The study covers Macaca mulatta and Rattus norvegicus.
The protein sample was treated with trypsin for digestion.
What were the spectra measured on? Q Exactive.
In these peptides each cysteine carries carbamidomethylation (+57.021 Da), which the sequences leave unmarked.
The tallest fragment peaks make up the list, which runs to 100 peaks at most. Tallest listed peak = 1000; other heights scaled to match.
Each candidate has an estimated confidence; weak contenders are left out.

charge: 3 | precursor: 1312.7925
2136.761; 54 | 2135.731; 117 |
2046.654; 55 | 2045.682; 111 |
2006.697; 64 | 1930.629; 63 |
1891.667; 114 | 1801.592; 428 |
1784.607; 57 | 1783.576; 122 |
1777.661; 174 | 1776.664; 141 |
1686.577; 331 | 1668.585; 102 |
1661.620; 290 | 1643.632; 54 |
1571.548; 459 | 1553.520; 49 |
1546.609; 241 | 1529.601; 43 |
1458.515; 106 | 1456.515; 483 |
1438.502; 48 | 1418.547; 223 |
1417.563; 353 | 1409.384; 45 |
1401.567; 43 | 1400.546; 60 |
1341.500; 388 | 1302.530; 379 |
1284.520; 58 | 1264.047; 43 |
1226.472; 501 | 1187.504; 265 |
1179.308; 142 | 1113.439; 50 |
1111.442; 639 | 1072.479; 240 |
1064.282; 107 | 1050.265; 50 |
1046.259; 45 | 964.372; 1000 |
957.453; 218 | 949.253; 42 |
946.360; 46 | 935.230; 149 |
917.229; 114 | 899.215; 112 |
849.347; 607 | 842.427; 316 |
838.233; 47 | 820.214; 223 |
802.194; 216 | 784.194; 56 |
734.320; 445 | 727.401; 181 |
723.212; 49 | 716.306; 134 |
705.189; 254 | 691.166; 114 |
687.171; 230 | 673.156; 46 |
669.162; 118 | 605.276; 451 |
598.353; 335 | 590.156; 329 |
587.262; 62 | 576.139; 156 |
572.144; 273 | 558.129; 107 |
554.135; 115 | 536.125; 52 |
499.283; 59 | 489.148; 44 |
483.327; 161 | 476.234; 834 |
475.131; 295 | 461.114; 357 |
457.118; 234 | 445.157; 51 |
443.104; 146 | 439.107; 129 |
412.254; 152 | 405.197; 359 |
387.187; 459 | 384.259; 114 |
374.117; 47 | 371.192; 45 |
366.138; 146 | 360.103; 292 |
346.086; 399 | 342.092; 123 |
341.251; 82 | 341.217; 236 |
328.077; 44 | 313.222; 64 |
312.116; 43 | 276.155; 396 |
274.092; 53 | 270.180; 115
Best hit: VKLAADEDDDDDDEDDDDEDDDDDDFDDEEAEEK
Confidence: 0.99
Modifications: none; Elemental formula: C152H214N36O87; Theoretical neutral mass: 3935.3428 Da; Explained intensity: 74%; Cleavages seen: 29 of 33; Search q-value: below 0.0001; Measured neutral mass: 3935.356 Da; Stretches of unproven order: V1-L3, E33-K34
Labelled peaks:
m/z 964.372: y8+
m/z 476.234: y4+
m/z 1111.442: y9+
m/z 849.347: y7+
m/z 1226.472: y10+
m/z 1456.515: y12+
m/z 387.187: y3-H2O+
m/z 1571.548: y13+
m/z 605.276: y5+
m/z 734.320: y6+
m/z 1801.592: y15+
m/z 346.086: internal DDD
m/z 276.155: y2+
m/z 1341.500: y11+
m/z 1302.530: b12+
m/z 405.197: y3+
m/z 461.114: internal DDDD
m/z 1417.563: b13+
m/z 598.353: b6+
m/z 1686.577: y14+
m/z 842.427: b8+
m/z 475.131: internal DEDD
m/z 360.103: internal DED
m/z 1661.620: b15+
m/z 1187.504: b11+
m/z 1546.609: b14+
m/z 1072.479: b10+
m/z 957.453: b9+
m/z 727.401: b7+
m/z 1777.661: b16+ M+1
m/z 483.327: b5+
m/z 1776.664: b16+
m/z 716.306: y6-H2O+
m/z 342.092: internal DED-H2O
m/z 1783.576: y15-H2O+
m/z 2135.731: b19+
m/z 384.259: internal KLAA
m/z 1891.667: b17+
m/z 2045.682: y17+
m/z 1668.585: y14-H2O+
m/z 341.251: b3+
m/z 313.222: internal KLA
m/z 2006.697: b18+
m/z 1930.629: y16+
m/z 587.262: y5-H2O+
m/z 1400.546: b13-NH3+
m/z 1284.520: b12-H2O+
m/z 1784.607: y15-NH3+
m/z 1643.632: b15-H2O+
m/z 445.157: internal DEEA
m/z 1553.520: y13-H2O+
m/z 1438.502: y12-H2O+
m/z 374.117: internal DEE
m/z 946.360: b17++
m/z 371.192: internal LAAD
m/z 489.148: internal DDEE
m/z 1529.601: b14-NH3+